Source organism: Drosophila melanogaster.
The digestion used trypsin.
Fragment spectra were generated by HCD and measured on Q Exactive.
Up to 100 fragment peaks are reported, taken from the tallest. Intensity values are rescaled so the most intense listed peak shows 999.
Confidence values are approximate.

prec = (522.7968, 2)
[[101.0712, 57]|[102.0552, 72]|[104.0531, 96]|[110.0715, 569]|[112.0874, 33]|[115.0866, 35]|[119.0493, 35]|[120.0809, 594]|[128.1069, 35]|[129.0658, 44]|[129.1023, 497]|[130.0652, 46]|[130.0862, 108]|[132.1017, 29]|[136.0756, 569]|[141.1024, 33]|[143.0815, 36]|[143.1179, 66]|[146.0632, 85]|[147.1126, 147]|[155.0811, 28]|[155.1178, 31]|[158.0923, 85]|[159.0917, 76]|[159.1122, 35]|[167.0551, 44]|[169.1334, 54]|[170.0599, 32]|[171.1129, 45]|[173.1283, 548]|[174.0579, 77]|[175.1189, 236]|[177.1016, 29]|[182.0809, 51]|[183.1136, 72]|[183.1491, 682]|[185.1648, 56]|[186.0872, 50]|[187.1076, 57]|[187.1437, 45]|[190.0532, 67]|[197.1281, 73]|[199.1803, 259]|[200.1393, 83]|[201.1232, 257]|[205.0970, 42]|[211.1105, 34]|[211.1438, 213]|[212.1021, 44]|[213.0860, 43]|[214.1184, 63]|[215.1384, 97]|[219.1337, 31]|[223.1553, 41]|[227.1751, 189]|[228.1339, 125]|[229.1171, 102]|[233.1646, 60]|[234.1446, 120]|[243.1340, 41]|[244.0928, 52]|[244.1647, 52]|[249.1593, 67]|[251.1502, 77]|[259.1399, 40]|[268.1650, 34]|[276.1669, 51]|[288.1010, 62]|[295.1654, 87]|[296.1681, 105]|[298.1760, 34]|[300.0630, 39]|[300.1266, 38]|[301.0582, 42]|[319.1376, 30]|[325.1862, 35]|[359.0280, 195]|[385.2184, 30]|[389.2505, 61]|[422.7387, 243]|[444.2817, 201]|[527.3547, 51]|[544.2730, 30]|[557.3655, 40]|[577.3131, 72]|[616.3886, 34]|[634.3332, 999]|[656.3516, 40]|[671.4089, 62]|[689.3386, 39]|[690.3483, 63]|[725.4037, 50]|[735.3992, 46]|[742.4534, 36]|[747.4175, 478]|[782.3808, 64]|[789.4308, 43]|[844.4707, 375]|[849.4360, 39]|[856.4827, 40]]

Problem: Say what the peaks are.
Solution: 175.1189 y1 | 276.1669 y2 | 389.2505 y3 | 577.3131 y5 | 634.3332 y6 | 747.4175 y7 | 844.4707 y8 | 422.7387 y8(2+) | 201.1232 b2 | 298.1760 b3 | 158.0923 y1-17 | 259.1399 y2-17 | 183.1136 b2-18 | 173.1283 a2 | 228.1339 int(LGG) | 268.1650 int(PLG) | 325.1862 int(PLGG) | 104.0531 imm. M | 112.0874 imm. R-17

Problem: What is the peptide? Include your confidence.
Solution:
1) SIPLGGMLTR, firm, 99%

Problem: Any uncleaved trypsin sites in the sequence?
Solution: No missed cleavages.

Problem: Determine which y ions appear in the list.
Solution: y1, y2, y3, y5, y6, y7 and y8.

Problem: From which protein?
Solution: Proteasome subunit beta (Prosbeta1, Q95SA6), residues 128 to 137.

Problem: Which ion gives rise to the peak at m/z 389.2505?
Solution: m/z 389.2505 is identified as y3, representing the last 3 residues (LTR), charge 1+.